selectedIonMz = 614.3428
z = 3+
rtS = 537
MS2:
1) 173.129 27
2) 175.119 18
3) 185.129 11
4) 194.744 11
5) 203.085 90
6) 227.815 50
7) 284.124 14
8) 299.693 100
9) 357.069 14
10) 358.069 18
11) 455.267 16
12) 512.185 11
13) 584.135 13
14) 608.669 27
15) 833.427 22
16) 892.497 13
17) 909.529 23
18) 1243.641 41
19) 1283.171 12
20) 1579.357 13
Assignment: RVGGATYQVPVDVRPAR
Match probability: 90%
Modifications: none; Calculated monoisotopic mass: 1840.0068 Da; Precursor mass error: -0.1 ppm; Matched intensity: 48%; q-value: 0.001; Measured neutral mass: 1840.007 Da; Residues whose order the peaks leave open: R1-Q8, P10-D12, V13-A16
What each peak is:
- y1, 175.12
- y5++, 299.69
- y8++, 455.27
- parent-NH3+++, 608.67
- b8, 833.43
- y8-NH3, 892.50
- y8, 909.53
- b12, 1243.64

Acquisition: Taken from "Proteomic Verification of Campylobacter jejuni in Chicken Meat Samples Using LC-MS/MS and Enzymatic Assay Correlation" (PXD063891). The proteins underwent trypsin digestion. MS instrument: Orbitrap Exploris 240.